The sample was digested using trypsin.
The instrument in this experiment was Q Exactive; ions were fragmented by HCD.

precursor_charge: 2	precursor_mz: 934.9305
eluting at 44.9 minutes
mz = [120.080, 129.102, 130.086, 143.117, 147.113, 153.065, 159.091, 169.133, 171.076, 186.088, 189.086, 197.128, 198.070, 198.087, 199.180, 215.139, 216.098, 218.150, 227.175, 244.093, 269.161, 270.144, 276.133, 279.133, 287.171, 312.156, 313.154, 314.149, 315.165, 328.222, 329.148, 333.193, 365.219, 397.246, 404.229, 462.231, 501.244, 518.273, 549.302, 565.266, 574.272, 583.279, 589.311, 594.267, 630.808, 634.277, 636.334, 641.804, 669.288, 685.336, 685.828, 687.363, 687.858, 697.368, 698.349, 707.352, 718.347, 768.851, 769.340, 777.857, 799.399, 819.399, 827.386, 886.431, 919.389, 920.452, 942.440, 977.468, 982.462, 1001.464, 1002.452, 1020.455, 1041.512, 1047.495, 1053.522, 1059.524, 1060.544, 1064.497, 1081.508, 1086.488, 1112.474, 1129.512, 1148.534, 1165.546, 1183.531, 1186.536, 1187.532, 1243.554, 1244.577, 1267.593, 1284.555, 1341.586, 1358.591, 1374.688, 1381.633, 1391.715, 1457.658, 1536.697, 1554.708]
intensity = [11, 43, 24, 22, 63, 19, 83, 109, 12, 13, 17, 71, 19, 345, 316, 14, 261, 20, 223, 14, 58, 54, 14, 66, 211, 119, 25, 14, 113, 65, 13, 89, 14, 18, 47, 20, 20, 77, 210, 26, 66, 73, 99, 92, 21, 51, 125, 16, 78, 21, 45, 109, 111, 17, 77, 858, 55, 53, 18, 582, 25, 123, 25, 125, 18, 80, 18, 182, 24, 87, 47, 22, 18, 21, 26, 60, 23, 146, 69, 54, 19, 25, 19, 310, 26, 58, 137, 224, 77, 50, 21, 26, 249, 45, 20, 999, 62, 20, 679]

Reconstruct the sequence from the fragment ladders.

A precursor at m/z 934.9305 with charge 2+ means a neutral mass of 1867.846 Da.

In the y series, reading runs from the C-terminus and begins at water plus a proton (19.018):
y1 147.113: +128.095 = K
y2 218.150: +71.037 = A
y3 365.219: +147.069 = F
y5 549.302: +184.083 = a gap consistent with P + S
y6 636.334: +87.032 = S
y7 799.399: +163.065 = Y
y8 886.431: +87.032 = S
y9 1001.464: +115.033 = D
y10 1129.512: +128.048 = Q
y11 1186.536: +57.024 = G
y12 1243.554: +57.018 = G
y13 1358.591: +115.037 = D
y14 1457.658: +99.067 = V
y15 1554.708: +97.050 = P
The gap from the last y ion to the whole peptide (MH+) is 314.15, which corresponds to a gap consistent with Q + W

In the b series, reading runs from the N-terminus and begins at a proton (1.007):
b ion 216.098: +215.091 = a gap consistent with N + T, or Q + S
b ion 315.165: +99.067 = V

Result: <gap 215.091>VPVDGGQDSYS<gap 184.083>FAK, incomplete where a mass is shown.

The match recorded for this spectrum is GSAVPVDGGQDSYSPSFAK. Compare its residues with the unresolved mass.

215.091 = GSA (calculated 215.091)
184.083 = PS (calculated 184.085)
The whole peptide comes to 1867.859 Da, against 1867.846 measured.

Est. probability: 90%
Peak assignments:
mz,ion
147.113,y1 +K
218.150,y2 +A
365.219,y3 +F
549.302,y5 +PS
636.334,y6 +S
799.399,y7 +Y
886.431,y8 +S
1001.464,y9 +D
1129.512,y10 +Q
565.266,y10^2
1186.536,y11 +G
1243.554,y12 +G
1358.591,y13 +D
1457.658,y14 +V
1554.708,y15 +P
777.857,y15^2
827.386,y16^2 +V
216.098,b3 +GSA
315.165,b4 +V
129.102,y1-18
130.086,y1-17
1536.697,y15-18
768.851,y15-18^2
769.340,y15-17^2
198.087,b3-18
287.171,a4
312.156,int PVD
329.148,int VDGG
120.080,immonium F